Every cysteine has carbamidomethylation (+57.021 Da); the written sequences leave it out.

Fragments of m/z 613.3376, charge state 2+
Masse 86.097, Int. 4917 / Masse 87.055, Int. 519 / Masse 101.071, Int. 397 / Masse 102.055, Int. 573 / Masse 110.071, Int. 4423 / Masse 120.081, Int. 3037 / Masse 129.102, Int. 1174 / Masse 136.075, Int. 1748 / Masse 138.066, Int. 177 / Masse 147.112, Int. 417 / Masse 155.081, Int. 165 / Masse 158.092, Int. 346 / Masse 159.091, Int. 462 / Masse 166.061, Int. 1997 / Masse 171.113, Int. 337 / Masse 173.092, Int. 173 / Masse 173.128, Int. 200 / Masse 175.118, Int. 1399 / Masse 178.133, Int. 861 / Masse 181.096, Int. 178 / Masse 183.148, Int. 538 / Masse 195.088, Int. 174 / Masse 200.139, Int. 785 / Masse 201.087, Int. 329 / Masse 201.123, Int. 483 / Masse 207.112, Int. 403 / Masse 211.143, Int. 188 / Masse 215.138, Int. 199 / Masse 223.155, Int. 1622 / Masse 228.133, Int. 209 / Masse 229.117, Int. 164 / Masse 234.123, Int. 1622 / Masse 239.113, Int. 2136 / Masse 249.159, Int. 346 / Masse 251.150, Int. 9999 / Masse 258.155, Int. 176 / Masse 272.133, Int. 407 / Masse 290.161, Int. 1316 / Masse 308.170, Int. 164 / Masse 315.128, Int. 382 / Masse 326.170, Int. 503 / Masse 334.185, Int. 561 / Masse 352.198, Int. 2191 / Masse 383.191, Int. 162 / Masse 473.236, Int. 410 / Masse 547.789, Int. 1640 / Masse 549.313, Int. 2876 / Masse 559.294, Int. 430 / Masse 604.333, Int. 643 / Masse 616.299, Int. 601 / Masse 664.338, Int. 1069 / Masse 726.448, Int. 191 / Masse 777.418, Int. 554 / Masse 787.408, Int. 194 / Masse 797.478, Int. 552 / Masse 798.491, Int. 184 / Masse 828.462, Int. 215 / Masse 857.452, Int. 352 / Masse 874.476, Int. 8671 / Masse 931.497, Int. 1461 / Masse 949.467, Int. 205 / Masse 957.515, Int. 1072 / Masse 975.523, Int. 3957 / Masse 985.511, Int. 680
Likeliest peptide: LHTPLDFLNR
Conf.: almost certain
Modifications: none
Molecular formula: C56H88N16O15
Precursor mass error: -0.7 ppm
Backbone bonds with an ion: 6 of 9
What each peak is: 251.15 b2 | 874.48 y7 | 86.10 imm. L/I | 110.07 imm. H | 975.52 y8 | 120.08 imm. F | 549.31 y4 | 352.20 b3 | 239.11 HT internal | 547.79 y9-H2O++ | 223.16 a2 | 175.12 y1 | 957.52 y8-H2O | 664.34 y5 | 200.14 LN-CO internal | 604.33 parent-H2O++ | 334.19 b3-H2O | 777.42 y6 | 183.15 PL-CO internal | 87.06 imm. N | 326.17 PLD internal | 201.12 LD-CO internal | 473.24 PLDF internal | 272.13 y2-NH3 | 857.45 y7-NH3 | 158.09 y1-NH3 | 228.13 LN internal | 211.14 PL internal | 229.12 LD internal

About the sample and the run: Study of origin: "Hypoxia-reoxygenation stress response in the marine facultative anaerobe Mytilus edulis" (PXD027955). Organism of origin: Mytilus edulis. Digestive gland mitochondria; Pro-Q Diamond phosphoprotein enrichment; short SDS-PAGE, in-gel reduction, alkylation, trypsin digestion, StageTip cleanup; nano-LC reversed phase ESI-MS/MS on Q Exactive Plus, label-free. Sample details: material: digestive gland mitochondria; extract: phosphoprotein enrichment; treatment: hypoxia-reoxygenation (10 min anoxia, 15 min reoxygenation). Proteins were digested with trypsin.